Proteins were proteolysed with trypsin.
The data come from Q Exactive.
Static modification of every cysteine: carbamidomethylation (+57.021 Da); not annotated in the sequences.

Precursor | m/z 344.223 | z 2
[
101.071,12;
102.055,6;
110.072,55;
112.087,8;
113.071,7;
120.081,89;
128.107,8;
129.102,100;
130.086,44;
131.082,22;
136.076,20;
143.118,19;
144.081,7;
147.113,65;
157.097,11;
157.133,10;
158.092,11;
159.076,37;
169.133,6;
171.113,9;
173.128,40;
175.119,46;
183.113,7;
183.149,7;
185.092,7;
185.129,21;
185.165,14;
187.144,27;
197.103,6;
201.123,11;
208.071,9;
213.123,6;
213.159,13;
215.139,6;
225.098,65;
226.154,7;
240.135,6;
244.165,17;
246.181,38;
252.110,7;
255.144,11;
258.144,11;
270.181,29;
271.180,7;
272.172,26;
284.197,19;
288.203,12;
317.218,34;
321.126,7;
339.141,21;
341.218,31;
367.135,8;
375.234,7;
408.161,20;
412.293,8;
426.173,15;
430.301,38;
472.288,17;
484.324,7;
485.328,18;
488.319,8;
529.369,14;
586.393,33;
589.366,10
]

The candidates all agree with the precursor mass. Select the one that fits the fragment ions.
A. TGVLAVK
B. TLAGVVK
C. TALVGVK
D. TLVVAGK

Choice A (TGVLAVK). The number of matched b and y ions is 8 for A, 4 for B, 3 for C and 3 for D.

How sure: 99%
Assigned peaks:
147.11 → y1
246.18 → y2
317.22 → y3
430.30 → y4
529.37 → y5
586.39 → y6
159.08 → b2
258.14 → b3
129.10 → y1-H2O
130.09 → y1-NH3
412.29 → y4-H2O
240.14 → b3-H2O
131.08 → a2
270.18 → int(GVL)
284.20 → int(VLA)
341.22 → int(GVLA)